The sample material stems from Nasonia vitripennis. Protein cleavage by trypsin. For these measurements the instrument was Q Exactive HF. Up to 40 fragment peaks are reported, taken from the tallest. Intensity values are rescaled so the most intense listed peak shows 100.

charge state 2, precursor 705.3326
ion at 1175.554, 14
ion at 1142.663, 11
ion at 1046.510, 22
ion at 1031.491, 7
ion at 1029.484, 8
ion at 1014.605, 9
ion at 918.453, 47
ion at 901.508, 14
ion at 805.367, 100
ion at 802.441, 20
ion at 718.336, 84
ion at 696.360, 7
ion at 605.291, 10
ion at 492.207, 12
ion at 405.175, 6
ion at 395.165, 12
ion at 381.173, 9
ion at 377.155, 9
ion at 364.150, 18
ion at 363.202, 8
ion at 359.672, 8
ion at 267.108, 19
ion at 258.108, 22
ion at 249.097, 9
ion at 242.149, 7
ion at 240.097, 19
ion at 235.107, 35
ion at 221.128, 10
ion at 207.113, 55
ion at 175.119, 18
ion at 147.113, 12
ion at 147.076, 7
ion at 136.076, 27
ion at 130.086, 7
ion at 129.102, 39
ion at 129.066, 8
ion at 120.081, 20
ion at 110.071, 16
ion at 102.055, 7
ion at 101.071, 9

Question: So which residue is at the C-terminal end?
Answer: Residue: arginine (R).

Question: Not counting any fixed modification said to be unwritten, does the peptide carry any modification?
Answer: No, none to report.

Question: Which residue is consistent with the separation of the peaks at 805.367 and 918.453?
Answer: The gap comes to 113.086. The residue that fits is leucine or isoleucine (L/I), residue mass 113.084.

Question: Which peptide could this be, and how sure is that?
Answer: SFEQLSPEESTR
Match confidence: high

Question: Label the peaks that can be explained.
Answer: y1 (175.119), y3 (363.202), y6 (718.336), y6^2 (359.672), y7 (805.367), y8 (918.453), y9 (1046.510), y10 (1175.554), b2 (235.107), b3 (364.150), b4 (492.207), b5 (605.291), y9-NH3 (1029.484), a2 (207.113), EQ-H2O internal (240.097), QL internal (242.149), EQ internal (258.108), FEQ internal (405.175), Imm-Q (101.071), Imm-E (102.055), Imm-F (120.081)

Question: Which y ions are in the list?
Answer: y1, y3, y6, y7, y8, y9 and y10.

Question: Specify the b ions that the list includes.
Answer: b2, b3, b4 and b5.

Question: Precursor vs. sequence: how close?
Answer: The error is +2.6 ppm, given a calculated m/z of 705.3308.